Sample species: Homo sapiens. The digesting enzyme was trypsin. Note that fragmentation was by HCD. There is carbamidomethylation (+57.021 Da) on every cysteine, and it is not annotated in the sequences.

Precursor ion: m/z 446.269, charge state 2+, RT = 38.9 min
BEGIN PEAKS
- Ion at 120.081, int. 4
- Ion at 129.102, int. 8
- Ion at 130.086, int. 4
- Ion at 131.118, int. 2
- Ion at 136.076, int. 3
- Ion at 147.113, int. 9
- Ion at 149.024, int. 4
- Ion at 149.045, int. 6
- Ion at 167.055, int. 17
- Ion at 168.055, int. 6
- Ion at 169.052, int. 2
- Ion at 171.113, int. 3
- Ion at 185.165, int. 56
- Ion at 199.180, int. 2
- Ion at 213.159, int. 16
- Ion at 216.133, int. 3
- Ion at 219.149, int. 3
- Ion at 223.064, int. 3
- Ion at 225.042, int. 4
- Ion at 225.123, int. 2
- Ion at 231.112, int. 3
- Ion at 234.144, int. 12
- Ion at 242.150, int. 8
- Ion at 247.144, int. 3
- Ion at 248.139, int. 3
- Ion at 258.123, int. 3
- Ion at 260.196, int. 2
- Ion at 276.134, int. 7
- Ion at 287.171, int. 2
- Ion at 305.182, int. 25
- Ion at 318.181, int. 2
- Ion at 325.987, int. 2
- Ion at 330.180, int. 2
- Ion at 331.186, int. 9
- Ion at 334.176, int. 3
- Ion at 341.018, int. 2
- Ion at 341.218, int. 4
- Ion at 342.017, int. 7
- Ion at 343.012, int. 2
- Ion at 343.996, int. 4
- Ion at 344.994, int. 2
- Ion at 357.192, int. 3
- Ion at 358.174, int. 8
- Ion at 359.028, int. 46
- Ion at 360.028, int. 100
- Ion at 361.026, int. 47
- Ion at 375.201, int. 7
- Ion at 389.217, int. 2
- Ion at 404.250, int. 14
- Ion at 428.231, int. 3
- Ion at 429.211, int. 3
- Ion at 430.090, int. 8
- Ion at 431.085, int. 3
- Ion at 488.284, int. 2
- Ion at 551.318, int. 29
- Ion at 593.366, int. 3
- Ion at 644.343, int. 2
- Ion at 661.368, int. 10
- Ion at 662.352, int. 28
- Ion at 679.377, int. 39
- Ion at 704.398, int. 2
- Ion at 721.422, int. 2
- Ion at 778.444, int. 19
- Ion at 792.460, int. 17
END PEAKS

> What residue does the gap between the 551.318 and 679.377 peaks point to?
Gap of 128.059 observed, consistent with residue mass 128.059 for glutamine (Q).

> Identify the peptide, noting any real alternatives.
VLQFVASK
Confidence: firm, 99%

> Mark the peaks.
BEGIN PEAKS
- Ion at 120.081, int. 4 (F immonium)
- Ion at 129.102, int. 8 (y1-H2O)
- Ion at 130.086, int. 4 (y1-NH3)
- Ion at 131.118, int. 2 (?)
- Ion at 136.076, int. 3 (?)
- Ion at 147.113, int. 9 (y1)
- Ion at 149.024, int. 4 (?)
- Ion at 149.045, int. 6 (?)
- Ion at 167.055, int. 17 (?)
- Ion at 168.055, int. 6 (?)
- Ion at 169.052, int. 2 (?)
- Ion at 171.113, int. 3 (int. VA)
- Ion at 185.165, int. 56 (a2)
- Ion at 199.180, int. 2 (?)
- Ion at 213.159, int. 16 (b2)
- Ion at 216.133, int. 3 (y2-H2O)
- Ion at 219.149, int. 3 (int. FV-CO)
- Ion at 223.064, int. 3 (?)
- Ion at 225.042, int. 4 (?)
- Ion at 225.123, int. 2 (?)
- Ion at 231.112, int. 3 (?)
- Ion at 234.144, int. 12 (y2)
- Ion at 242.150, int. 8 (int. LQ)
- Ion at 247.144, int. 3 (int. FV)
- Ion at 248.139, int. 3 (int. QF-CO)
- Ion at 258.123, int. 3 (?)
- Ion at 260.196, int. 2 (?)
- Ion at 276.134, int. 7 (int. QF)
- Ion at 287.171, int. 2 (y3-H2O)
- Ion at 305.182, int. 25 (y3)
- Ion at 318.181, int. 2 (int. FVA)
- Ion at 325.987, int. 2 (?)
- Ion at 330.180, int. 2 (?)
- Ion at 331.186, int. 9 (y6-H2O++)
- Ion at 334.176, int. 3 (?)
- Ion at 341.018, int. 2 (?)
- Ion at 341.218, int. 4 (b3)
- Ion at 342.017, int. 7 (?)
- Ion at 343.012, int. 2 (?)
- Ion at 343.996, int. 4 (?)
- Ion at 344.994, int. 2 (?)
- Ion at 357.192, int. 3 (?)
- Ion at 358.174, int. 8 (?)
- Ion at 359.028, int. 46 (?)
- Ion at 360.028, int. 100 (?)
- Ion at 361.026, int. 47 (?)
- Ion at 375.201, int. 7 (int. QFV)
- Ion at 389.217, int. 2 (int. LQF)
- Ion at 404.250, int. 14 (y4)
- Ion at 428.231, int. 3 (?)
- Ion at 429.211, int. 3 (?)
- Ion at 430.090, int. 8 (?)
- Ion at 431.085, int. 3 (?)
- Ion at 488.284, int. 2 (b4)
- Ion at 551.318, int. 29 (y5)
- Ion at 593.366, int. 3 (?)
- Ion at 644.343, int. 2 (?)
- Ion at 661.368, int. 10 (y6-H2O)
- Ion at 662.352, int. 28 (y6-NH3)
- Ion at 679.377, int. 39 (y6)
- Ion at 704.398, int. 2 (?)
- Ion at 721.422, int. 2 (?)
- Ion at 778.444, int. 19 (?)
- Ion at 792.460, int. 17 (y7)
END PEAKS

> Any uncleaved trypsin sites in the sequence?
Zero.

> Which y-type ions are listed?
y1, y2, y3, y4, y5, y6 and y7.